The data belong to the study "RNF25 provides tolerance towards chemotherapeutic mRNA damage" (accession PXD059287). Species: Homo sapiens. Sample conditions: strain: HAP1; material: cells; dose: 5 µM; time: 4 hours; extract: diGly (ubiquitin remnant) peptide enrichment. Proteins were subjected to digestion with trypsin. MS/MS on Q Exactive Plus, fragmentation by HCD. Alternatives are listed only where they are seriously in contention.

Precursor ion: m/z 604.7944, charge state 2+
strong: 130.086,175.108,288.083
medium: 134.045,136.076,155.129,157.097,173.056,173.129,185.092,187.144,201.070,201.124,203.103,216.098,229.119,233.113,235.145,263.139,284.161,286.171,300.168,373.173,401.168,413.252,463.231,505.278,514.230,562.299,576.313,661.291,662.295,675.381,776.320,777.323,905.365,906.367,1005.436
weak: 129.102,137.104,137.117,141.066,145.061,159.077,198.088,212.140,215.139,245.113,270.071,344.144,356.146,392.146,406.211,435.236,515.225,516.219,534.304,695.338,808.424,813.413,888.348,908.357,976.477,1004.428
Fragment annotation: y1 +D (134.045), y2 +V (233.113), y5 +GK(gg)Y (695.338), y6 +L (808.424), b2 +DG (173.056), b3 +D (288.083), b4 +I (401.168), b7 +LGK(gg) (813.413), b8 +Y (976.477), b3-18 (270.071), a2 (145.061), a4 (373.173), internal LGK(gg) (413.252), internal GK(gg)Y (463.231), internal K(gg)YV (505.278), internal GK(gg)YV (562.299), internal LGK(gg)Y (576.313), imm. Y (136.076)
Best match: DGDILGK(gg)YVD
Est. probability: 99%
Mods: a diglycine remnant of ubiquitin on K7
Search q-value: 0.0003
Protein: 10 kDa heat shock protein, mitochondrial (HSPE1, P61604)
Position in protein: 93-102
Observed mass: 1207.574 Da
Residues the ladder does not order: D1-G2, G6-K7